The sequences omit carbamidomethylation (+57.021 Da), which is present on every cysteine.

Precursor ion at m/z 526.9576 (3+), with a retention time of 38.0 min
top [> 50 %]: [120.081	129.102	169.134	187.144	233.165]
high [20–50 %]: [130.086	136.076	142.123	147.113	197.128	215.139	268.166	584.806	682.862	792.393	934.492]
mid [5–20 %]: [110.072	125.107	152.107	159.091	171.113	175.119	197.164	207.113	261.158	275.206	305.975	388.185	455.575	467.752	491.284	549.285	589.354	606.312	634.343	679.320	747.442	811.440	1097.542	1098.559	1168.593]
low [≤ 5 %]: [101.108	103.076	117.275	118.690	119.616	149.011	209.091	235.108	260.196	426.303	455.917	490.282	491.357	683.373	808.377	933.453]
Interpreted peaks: 147.113 [y1 +K]; 260.196 [y2 +I]; 490.282 [y4 +ET]; 589.354 [y5 +V]; 934.492 [y8 +GCK]; 467.752 [y8²⁺]; 549.285 [y9²⁺ +Y]; 1168.593 [y10 +A]; 584.806 [y10²⁺]; 634.343 [y11²⁺ +V]; 682.862 [y12²⁺ +P]; 455.575 [y12³⁺]; 215.139 [b2 +LT]; 129.102 [y1-H2O]; 130.086 [y1-NH3]; 197.128 [b2-H2O]; 187.144 [a2]; 268.166 [internal PVA]; 101.108 [imm(K)]; 136.076 [imm(Y)]
Peptide call: LTPVAYGCKVETIK
Estimated confidence: 0.99
Theoretical neutral mass: 1577.8487 Da; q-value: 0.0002; Protein match: 6-phosphofructo-2-kinase/fructose-2,6-bisphosphatase 2 (PFKFB2, O60825); Observed mass: 1577.851 Da

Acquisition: Sampled organism(s): Homo sapiens. Experimental condition: run type: fraction series; material: kidney cortex biopsy, pooled; fraction: gel slice 13. enzyme=trypsin. MS/MS acquired on Q Exactive HF.